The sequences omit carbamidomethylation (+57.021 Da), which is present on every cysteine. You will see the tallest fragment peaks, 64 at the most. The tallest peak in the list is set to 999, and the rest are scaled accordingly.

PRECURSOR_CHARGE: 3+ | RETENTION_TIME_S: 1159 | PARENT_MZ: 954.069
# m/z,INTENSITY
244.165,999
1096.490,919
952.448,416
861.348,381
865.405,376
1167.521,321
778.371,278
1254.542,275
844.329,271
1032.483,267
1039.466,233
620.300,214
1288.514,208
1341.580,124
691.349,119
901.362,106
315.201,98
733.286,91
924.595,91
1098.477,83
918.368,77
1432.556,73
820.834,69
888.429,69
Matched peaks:
244.17: y2
315.20: y3
620.30: y6
691.35: y7
733.29: b8
778.37: y8
844.33: b10-NH3
861.35: b10
865.41: y9
918.37: b11
952.45: y10
1032.48: y12-CH4SO
1039.47: y11
1096.49: y12
1167.52: y13
1254.54: y14
1288.51: b15
1341.58: y15
1432.56: b17
Top hit: VAGGSCSNGAGPSGEGSSSSAGSSSSASM[+15.9949]AAPK (confidence 99%)
Mods: oxidation on M29; Cleavages seen: 17 of 32; Protein's organism: Nasonia vitripennis; Observed mass: 2859.185 Da; Order not shown by the fragments: V1-N8, G9-A10, P12-E15, G16-S17, S28-A30, P32-K33

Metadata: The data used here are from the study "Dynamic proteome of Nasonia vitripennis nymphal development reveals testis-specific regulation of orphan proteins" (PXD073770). The sample analysed here came from Nasonia vitripennis. Protein cleavage by trypsin. Tandem mass spectra were obtained on Q Exactive HF.